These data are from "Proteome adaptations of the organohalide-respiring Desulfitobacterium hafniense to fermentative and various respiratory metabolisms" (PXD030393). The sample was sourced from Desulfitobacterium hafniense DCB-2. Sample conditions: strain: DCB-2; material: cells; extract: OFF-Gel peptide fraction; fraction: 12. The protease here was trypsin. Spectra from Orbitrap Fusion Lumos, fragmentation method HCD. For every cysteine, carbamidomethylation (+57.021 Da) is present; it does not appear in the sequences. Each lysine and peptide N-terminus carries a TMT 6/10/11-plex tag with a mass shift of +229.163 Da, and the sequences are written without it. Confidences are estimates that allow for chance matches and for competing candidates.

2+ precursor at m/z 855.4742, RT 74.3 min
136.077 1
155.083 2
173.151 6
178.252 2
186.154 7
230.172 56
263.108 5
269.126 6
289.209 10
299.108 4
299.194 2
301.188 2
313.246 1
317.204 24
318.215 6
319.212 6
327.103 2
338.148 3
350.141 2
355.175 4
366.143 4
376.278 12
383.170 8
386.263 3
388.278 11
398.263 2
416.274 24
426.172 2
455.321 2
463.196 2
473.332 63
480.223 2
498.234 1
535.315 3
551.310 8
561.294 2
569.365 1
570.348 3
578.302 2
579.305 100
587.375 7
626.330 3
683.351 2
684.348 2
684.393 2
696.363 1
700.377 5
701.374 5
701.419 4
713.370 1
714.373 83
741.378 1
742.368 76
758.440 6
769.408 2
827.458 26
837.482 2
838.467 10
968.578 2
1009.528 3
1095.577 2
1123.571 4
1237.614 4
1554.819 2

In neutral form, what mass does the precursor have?
1708.934 Da, from (m/z − 1.00728) × 2.

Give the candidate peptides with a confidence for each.
SVM[Dioxidation]YIPGNNPK (prob. 90%)

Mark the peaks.
376.278 y1, 473.332 y2, 587.375 y3, 701.419 y4, 758.440 y5, 968.578 y7, 317.204 b1, 416.274 b2, 579.305 b3, 742.368 b4, 1009.528 b7, 1123.571 b8, 1237.614 b9, 455.321 y2-H2O, 569.365 y3-H2O, 570.348 y3-NH3, 684.393 y4-NH3, 838.467 y6-NH3, 398.263 b2-H2O, 561.294 b3-H2O, 289.209 a1, 388.278 a2, 551.310 a3, 714.373 a4, 1095.577 a8, 155.083 int(PG), 263.108 int(VM[Dioxidation]), 269.126 int(PGN), 299.108 int(M[Dioxidation]Y-CO), 327.103 int(M[Dioxidation]Y), 383.170 int(PGNN), 426.172 int(VM[Dioxidation]Y), 480.223 int(PGNNP), 136.077 Imm-Y, 230.172 intact tag

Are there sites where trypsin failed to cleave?
Missed sites: 0.

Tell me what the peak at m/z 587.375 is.
That's y3 at m/z 587.375, in other words the last 3 residues (NPK), charge 1+.

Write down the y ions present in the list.
y1, y2, y3, y4, y5 and y7.